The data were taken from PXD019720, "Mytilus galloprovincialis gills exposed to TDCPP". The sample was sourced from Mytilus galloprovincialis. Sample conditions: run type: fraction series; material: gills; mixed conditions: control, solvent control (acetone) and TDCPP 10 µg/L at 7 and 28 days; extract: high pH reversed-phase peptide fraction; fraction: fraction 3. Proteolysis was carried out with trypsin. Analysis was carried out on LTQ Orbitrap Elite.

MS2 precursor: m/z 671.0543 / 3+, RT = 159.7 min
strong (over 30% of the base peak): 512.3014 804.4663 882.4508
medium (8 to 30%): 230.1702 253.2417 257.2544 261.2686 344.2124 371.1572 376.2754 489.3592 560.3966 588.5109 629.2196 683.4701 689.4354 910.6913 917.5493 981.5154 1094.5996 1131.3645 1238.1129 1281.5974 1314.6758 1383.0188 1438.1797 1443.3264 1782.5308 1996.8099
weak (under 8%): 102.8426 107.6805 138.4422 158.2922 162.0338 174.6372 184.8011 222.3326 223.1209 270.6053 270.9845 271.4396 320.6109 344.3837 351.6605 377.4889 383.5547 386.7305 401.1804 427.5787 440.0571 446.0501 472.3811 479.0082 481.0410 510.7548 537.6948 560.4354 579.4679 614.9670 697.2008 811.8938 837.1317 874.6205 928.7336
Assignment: [TMT6plex]-NPAPTGDVLLDEALK[TMT6plex]
Probability: 99%
Calculated mass: 2010.1403 Da; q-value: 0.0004; From protein: Golgi phosphoprotein 3 (MGAL_10B050106, A0A8B6F603); Location: 112-126; Species: Mytilus galloprovincialis
What each peak is:
b7	882.4508
b3	512.3014
y5	804.4663
y1	376.2754
b8	981.5154
y2	489.3592
y3	560.3966
tag ion	230.1702
b1	344.2124
y4	689.4354
b9	1094.5996
int. PTGD	371.1572
y6	917.5493